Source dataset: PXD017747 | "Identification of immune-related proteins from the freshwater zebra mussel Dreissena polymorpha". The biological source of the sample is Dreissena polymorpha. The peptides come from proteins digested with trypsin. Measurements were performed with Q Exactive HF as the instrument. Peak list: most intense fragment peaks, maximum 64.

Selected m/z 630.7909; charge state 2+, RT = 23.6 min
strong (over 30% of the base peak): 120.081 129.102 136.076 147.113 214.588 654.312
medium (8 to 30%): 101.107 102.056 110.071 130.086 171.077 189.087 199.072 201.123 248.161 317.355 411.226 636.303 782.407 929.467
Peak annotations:
mz,ion
147.113,y1
248.161,y2
411.226,y3
654.312,y5
782.407,y6
929.467,y7
129.102,y1-H2O
130.086,y1-NH3
636.303,y5-H2O
199.072,b2-H2O
102.056,a1
189.087,a2
101.107,K immonium
120.081,F immonium
136.076,Y immonium
Proposed sequence: ESDFKENYTK, 99%
Modifications: none
Theoretical neutral mass: 1259.5670 Da
Precursor error: +0.2 ppm
Protein: Sushi, von Willebrand factor type A, EGF and pentraxin domain-containing protein 1 (DPMN_153624, A0A9D4J685)
Protein positions: 521-530
Organism: Dreissena polymorpha
Precursor neutral mass: 1259.567 Da